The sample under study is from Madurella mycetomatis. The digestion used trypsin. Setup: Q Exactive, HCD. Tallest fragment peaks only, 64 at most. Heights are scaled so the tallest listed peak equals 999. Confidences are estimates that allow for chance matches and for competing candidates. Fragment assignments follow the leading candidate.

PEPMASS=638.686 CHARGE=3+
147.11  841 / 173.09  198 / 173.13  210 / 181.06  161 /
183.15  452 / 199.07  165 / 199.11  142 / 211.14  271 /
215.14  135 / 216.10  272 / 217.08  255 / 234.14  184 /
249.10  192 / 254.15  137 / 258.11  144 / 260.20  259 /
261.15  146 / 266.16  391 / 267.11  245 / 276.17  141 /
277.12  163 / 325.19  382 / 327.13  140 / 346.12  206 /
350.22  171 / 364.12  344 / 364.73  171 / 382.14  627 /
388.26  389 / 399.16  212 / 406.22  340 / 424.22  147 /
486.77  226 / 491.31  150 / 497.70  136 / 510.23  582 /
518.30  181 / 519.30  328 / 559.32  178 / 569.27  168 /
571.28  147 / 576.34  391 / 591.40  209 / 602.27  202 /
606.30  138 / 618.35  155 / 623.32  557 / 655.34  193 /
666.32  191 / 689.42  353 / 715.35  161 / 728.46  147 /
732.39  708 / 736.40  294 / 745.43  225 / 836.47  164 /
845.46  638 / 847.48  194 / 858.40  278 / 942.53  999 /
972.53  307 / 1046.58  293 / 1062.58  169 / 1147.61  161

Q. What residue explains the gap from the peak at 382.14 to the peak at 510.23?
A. The step is 128.09; lysine (K) has residue mass 128.09 and matches it.

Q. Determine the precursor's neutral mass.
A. By the relation M = (m/z − 1.00728) × 3, M is 1913.036 Da.

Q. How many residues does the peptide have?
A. Its length is 17 residues.

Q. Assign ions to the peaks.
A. 147.11 -> y(1); 260.20 -> y(2); 388.26 -> y(4); 618.35 -> y(6); 732.39 -> y(7); 845.46 -> y(8); 942.53 -> y(9); 382.14 -> b(3); 510.23 -> b(4); 623.32 -> b(5); 736.40 -> b(6); 972.53 -> b(8); 486.77 -> b(8)++; 715.35 -> y(7)-NH3; 1062.58 -> y(10)-NH3; 364.12 -> b(3)-H2O; 606.30 -> b(5)-NH3; 217.08 -> a(2); 183.15 -> int(PL-CO); 211.14 -> int(PL); 216.10 -> int(NT); 249.10 -> int(EH-H2O); 258.11 -> int(EGA); 266.16 -> int(HK); 267.11 -> int(EH); 325.19 -> int(PLN); 350.22 -> int(IVH)

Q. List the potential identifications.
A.
1. DEHKIIVHPLNTEGALK | high

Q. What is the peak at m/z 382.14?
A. m/z 382.14 is due to b(3), that is, the first 3 residues (DEH), charge 1+.